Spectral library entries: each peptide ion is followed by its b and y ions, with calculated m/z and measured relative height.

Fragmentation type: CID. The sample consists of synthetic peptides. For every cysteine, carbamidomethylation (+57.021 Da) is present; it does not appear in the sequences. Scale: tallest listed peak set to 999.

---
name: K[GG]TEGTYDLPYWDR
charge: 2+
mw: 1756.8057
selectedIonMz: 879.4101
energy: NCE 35
mz_values: [290.146,344.193,455.201,473.235,476.225,530.257,631.305,639.289,641.801,736.341,758.341,792.354,794.368,849.425,909.395,964.452,1022.479,1119.532,1127.516,1228.563,1282.595,1285.585,1414.627,1468.674,1515.675,1583.701]
intensity_values: [40,40,30,70,70,30,70,60,10,999,20,20,80,360,170,130,480,20,170,60,40,170,170,40,30,30]
assignment: ["y2","b2","b7^2","b3","y3","b4","b5","y4","b10^2","y5","y12^2","b12^2","b6","y6","b7","y7","b8","b9","y8","y9","b10","y10","y11","b11","y12","b12"]

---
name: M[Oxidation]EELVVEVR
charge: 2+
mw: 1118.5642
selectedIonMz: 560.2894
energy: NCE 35
mz_values: [175.119,274.187,277.085,403.230,406.128,502.298,519.212,601.367,618.280,714.451,717.349,843.493,846.391,945.460,972.536]
intensity_values: [40,270,260,470,440,999,450,809,420,639,240,549,150,80,40]
assignment: ["y1","y2","b2","y3","b3","y4","b4","y5","b5","y6","b6","y7","b7","b8","y8"]

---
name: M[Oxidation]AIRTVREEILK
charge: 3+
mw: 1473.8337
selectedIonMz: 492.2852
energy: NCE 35
mz_values: [147.113,260.197,373.281,551.787,608.329,664.871]
intensity_values: [27,13,27,270,446,999]
assignment: ["y1","y2","y3","b9^2","b10^2","b11^2"]

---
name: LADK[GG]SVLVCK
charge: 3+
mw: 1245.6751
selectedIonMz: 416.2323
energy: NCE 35
mz_values: [185.128,203.610,260.152,271.650,300.155,307.143,309.686,315.166,353.202,364.701,406.212,421.243,470.777,474.271,519.296,531.784,542.293,550.792,567.303,618.364,629.325,728.394,841.478]
intensity_values: [70,10,300,20,30,70,90,100,20,729,470,10,40,20,999,240,50,20,90,40,70,150,10]
assignment: ["b2","y3^2","y4^2","b4^2","b3","y2","y5^2","b5^2","y6^2","b6^2","y3","b7^2","b8^2","y7^2","y4","y8^2","b4","b9^2","y9^2","y5","b5","b6","b7"]

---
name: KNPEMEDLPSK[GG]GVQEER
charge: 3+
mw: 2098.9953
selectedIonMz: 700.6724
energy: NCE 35
mz_values: [243.145,304.162,422.679,433.204,469.241,480.249,523.765,527.747,561.263,571.263,572.291,600.281,628.833,660.331,686.347,692.332,717.353,720.843,729.324,750.868,770.377,816.388,834.406,844.351,880.910,898.928,929.436,957.435,959.490,963.449,986.457,1046.522,1141.519,1143.575,1256.659,1371.686]
intensity_values: [30,90,10,70,20,90,20,10,180,20,999,50,509,100,40,20,410,10,30,30,50,70,50,310,30,50,450,480,60,40,300,60,40,170,30,10]
assignment: ["b2","y2","b7^2","y3","b4","y7^2","y8^2","b9^2","y4","b10^2","y9^2","b5","y10^2","y5","y11^2","b11^2","y6","b12^2","b6","y12^2","b13^2","y13^2","b14^2","b7","y14^2","b15^2","y15^2","b8","y7","b16^2","y16^2","y8","b10","y9","y10","y11"]

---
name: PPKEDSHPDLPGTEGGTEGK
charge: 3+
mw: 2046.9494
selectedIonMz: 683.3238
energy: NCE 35
mz_values: [204.134,226.629,323.208,327.658,333.177,396.188,434.225,444.714,452.250,466.720,491.246,502.228,523.262,548.267,558.770,567.277,607.296,629.302,635.807,654.309,677.310,741.347,750.852,778.358,779.363,791.368,798.860,835.379,858.397,863.382,888.421,922.919,927.429,932.432,951.429,975.956,1003.448,1045.516,1116.532,1160.543,1257.596]
intensity_values: [20,10,20,20,10,90,10,30,20,200,20,569,40,110,969,320,100,539,40,30,80,390,90,50,40,539,30,130,30,40,20,110,70,999,50,170,30,150,120,20,100]
assignment: ["y2","b4^2","b3","b6^2","y3","b7^2","y4","b8^2","b4","y10^2","y5","b9^2","y11^2","y6","b10^2","b5","b11^2","y13^2","b12^2","b6","y7","y15^2","b14^2","y8","b15^2","b7","y16^2","y9","b17^2","y17^2","b8","b18^2","y18^2","y10","b19^2","y19^2","b9","y11","b10","y12","y13"]

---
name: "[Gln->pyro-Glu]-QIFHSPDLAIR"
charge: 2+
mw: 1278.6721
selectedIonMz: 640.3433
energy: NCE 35
mz_values: [225.123,288.203,359.240,372.192,454.751,472.324,509.251,528.285,584.827,587.351,596.283,684.404,771.436,808.362,908.495,921.446,992.484,1105.568]
intensity_values: [40,20,40,30,240,529,390,120,10,40,509,969,999,250,70,40,50,60]
assignment: ["b2","y2","y3","b3","y8^2","y4","b4","y9^2","y10^2","y5","b5","y6","y7","b7","y8","b8","b9","b10"]

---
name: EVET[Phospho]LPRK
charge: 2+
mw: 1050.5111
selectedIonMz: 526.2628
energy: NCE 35
mz_values: [229.118,257.179,303.214,347.686,358.161,400.267,412.207,453.210,461.742,513.351,539.175,652.259,694.365,749.312,823.407,905.413,922.476]
intensity_values: [40,40,30,50,290,999,190,90,160,410,30,90,120,10,100,110,100]
assignment: ["b2","y4^2","y2","y5^2","b3","y3","y6^2","b7^2","y7^2","y4","b4","b5","y5","b6","y6","b7","y7"]

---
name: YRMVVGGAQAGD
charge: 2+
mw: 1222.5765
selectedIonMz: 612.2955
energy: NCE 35
mz_values: [191.066,262.103,320.172,382.200,390.162,417.718,451.212,461.199,481.747,517.266,518.221,530.764,545.777,550.281,575.242,649.349,674.310,706.370,763.392,773.379,834.429,904.419,962.488,1033.525,1090.546]
intensity_values: [30,120,80,10,150,90,50,70,290,500,370,210,500,509,689,999,390,180,110,40,360,270,609,130,30]
assignment: ["y2","y3","b2","b7^2","y4","b8^2","b3","y5","b9^2","b10^2","y6","y11^2","b11^2","b4","y7","b5","y8","b6","b7","y9","b8","y10","b9","b10","b11"]

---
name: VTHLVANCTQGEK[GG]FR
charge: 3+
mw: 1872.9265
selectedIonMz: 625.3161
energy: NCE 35
mz_values: [201.123,282.666,322.187,338.182,347.188,368.211,375.698,439.728,448.226,451.266,490.251,498.750,550.335,562.779,564.325,570.267,591.290,655.812,662.807,693.368,712.341,735.415,750.389,768.883,776.880,837.412,850.415,878.448,887.936,895.445,979.496,996.493,1124.552,1310.616]
intensity_values: [33,17,200,183,33,17,100,133,50,216,250,117,316,150,283,133,100,67,316,183,666,166,999,483,150,266,133,450,50,100,133,50,67,17]
assignment: ["b2","y3^2","y2","b3","y4^2","b7^2","y5^2","y6^2","b8^2","b4","y7^2","b9^2","b5","b10^2","y3","y8^2","b11^2","b12^2","y10^2","y4","y11^2","b7","y5","y12^2","b13^2","y13^2","b14^2","y6","y14^2","b8","y7","b9","b10","b12"]

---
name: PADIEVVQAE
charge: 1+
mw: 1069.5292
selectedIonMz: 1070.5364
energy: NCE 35
mz_values: [397.208,446.225,526.251,545.293,625.319,674.336,724.388,787.420,852.446,902.447,923.483]
intensity_values: [60,10,160,20,609,30,659,20,669,20,999]
assignment: ["b4","y4","b5","y5","b6","y6","b7","y7","b8","y8","b9"]

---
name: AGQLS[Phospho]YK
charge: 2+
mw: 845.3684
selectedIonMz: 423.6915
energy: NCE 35
mz_values: [129.066,147.113,257.124,295.633,310.176,359.662,370.208,388.173,477.174,537.207,590.259,700.270,718.317,775.339]
intensity_values: [240,150,589,60,330,969,509,190,999,30,869,160,140,200]
assignment: ["b2","y1","b3","y4^2","y2","y5^2","b4","y6^2","y3","b5","y4","b6","y5","y6"]

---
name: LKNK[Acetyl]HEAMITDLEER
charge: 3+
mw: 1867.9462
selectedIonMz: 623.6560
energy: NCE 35
mz_values: [217.106,242.186,304.162,331.161,332.200,356.229,381.685,396.722,432.240,433.204,438.227,497.761,503.747,526.335,539.266,546.288,554.303,604.826,661.315,662.340,663.394,672.317,718.882,757.369,762.363,783.403,792.436,814.391,847.925,863.473,875.447,878.438,994.514,1006.487,1077.525,1107.598]
intensity_values: [20,30,160,10,30,20,50,140,260,120,40,480,40,40,40,360,969,500,400,300,110,70,90,60,999,280,40,240,90,80,420,20,70,130,70,30]
assignment: ["y3^2","b2","y2","y5^2","b5^2","b3","y6^2","b6^2","b7^2","y3","y7^2","b8^2","y8^2","b4","y9^2","y4","b9^2","b10^2","y5","b11^2","b5","y11^2","b12^2","y12^2","y6","b13^2","b6","y13^2","b14^2","b7","y7","y14^2","b8","y8","y9","b9"]